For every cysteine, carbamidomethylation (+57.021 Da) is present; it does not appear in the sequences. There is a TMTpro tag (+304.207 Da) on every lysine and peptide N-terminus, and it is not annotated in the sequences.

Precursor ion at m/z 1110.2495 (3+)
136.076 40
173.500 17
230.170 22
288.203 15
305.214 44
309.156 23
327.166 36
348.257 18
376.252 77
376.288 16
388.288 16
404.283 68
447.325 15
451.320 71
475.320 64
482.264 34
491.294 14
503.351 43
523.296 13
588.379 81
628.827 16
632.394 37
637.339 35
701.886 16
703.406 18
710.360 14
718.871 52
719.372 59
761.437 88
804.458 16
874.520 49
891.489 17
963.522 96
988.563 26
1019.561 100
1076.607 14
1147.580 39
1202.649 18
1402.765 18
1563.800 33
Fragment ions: 451.320 y1 +K | 588.379 y2 +H | 703.406 y3 +D | 963.522 y5 +PY | 482.264 y5²⁺ | 1076.607 y6 +L | 1402.765 y9 +PTQ | 701.886 y9²⁺ | 404.283 b1 +V | 503.351 b2 +V | 632.394 b3 +E | 761.437 b4 +E | 874.520 b5 +I | 988.563 b6 +N | 376.288 a1 | 309.156 internal-PTQ-H2O | 327.166 internal-PTQ | 136.076 immonium Y | 305.214 cleaved tag
Top hit: VVEEINGNNYVYIDPTQLPYDHK
How sure: 0.99
PTMs: only the fixed ones | Chemical formula: C139[13C]14H232N32[15N]4O46 | Calculated monoisotopic mass: 3327.7273 Da | Precursor error: -0.2 ppm | Explained intensity: 55% | Bond coverage: 12 of 22 | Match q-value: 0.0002 | Protein: Mast/stem cell growth factor receptor (Kit, Q63116) | Location: 561-583 | Neutral mass: 3327.727 Da

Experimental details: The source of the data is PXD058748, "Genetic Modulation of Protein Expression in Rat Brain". Source organism: Rattus norvegicus. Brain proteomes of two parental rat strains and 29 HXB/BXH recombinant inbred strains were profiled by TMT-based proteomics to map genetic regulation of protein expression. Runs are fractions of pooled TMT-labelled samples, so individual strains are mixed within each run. Recorded for this sample: material: whole brain. The proteins were cleaved with trypsin. Instrument: Orbitrap Fusion (fragmentation by HCD).